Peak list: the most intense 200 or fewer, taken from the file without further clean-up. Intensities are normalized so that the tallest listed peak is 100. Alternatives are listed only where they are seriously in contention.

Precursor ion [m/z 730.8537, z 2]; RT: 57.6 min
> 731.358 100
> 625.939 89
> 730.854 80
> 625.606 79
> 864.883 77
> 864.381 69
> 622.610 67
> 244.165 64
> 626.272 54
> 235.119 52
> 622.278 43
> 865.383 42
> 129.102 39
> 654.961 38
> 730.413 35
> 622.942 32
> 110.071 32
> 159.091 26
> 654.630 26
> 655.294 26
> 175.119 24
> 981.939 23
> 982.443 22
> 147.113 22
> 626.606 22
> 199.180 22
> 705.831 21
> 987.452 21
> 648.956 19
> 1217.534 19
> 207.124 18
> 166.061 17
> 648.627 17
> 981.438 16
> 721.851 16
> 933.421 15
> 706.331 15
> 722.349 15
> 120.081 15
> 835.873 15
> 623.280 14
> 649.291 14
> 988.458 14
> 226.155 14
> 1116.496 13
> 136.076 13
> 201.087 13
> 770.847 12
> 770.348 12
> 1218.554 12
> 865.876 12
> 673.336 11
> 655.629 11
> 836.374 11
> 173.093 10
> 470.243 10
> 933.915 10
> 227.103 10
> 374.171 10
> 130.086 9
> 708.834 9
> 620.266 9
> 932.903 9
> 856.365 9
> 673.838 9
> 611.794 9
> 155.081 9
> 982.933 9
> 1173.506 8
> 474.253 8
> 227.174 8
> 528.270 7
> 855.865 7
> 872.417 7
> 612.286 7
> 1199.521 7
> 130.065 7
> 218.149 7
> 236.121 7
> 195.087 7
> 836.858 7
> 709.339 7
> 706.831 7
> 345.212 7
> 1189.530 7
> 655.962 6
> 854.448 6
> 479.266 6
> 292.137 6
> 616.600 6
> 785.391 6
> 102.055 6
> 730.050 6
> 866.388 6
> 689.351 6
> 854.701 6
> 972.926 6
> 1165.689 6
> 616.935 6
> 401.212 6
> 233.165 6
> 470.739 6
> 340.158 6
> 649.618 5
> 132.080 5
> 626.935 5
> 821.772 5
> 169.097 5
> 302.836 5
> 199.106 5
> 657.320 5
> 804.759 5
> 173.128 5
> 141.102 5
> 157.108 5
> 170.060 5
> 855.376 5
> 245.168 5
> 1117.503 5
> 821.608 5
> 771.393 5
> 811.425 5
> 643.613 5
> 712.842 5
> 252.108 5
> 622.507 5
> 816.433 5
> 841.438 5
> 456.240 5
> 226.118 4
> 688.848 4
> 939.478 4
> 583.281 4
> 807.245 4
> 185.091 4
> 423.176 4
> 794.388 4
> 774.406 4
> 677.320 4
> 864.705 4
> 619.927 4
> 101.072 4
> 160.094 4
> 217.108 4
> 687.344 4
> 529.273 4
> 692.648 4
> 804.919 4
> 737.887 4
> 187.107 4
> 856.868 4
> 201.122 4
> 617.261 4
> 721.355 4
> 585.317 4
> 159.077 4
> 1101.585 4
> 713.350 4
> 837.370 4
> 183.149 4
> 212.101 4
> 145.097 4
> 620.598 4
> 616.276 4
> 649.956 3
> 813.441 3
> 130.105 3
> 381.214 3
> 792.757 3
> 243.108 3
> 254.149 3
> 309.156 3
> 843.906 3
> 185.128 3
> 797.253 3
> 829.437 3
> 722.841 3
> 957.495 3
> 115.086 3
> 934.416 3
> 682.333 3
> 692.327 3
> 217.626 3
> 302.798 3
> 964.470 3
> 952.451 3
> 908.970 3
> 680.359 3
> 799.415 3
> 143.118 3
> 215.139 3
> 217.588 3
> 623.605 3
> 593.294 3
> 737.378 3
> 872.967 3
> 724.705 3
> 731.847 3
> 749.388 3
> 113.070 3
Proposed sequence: DSWDRLVDETPK (high, 99%)
Modified residues: none; Molecular formula: C63H97N17O23; Monoisotopic mass: 1459.6943 Da; Explained intensity: 24%; Backbone bonds with an ion: 8 of 11; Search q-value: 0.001; Organism: Mus musculus
Assigned peaks:
y1 147.113
y2 244.165
y3 345.212
y4 474.253
y7^2 401.212
y8^2 479.266
y11^2 673.336
b7 872.417
b8 987.452
b9 1116.496
b10 1217.534
y1-18 129.102
y1-17 130.086
y2-18 226.155
y4-18 456.240
y9-17^2 528.270
b10-18 1199.521
b11-17^2 649.291
precursor-18^2 721.851
precursor^2 730.854
imm. E 102.055
imm. W 159.091
y1-18 13C 130.105
imm. W 13C 160.094
y2 13C 245.168
y11^2 13C 673.838
precursor-18^2 13C 722.349
precursor^2 13C 731.358
b8 13C 988.458
b9 13C 1117.503

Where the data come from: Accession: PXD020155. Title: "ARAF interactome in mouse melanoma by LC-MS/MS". Source organism: Mus musculus. Experimental condition: strain: NRAS-mutated mouse melanoma cells; material: cultured melanoma cells; medium: HAM F-12 with 10% fetal bovine serum; extract: anti-ARAF immunoprecipitation, on-bead tryptic digest. The peptides result from digestion with trypsin. Acquired on Q Exactive HF-X with HCD.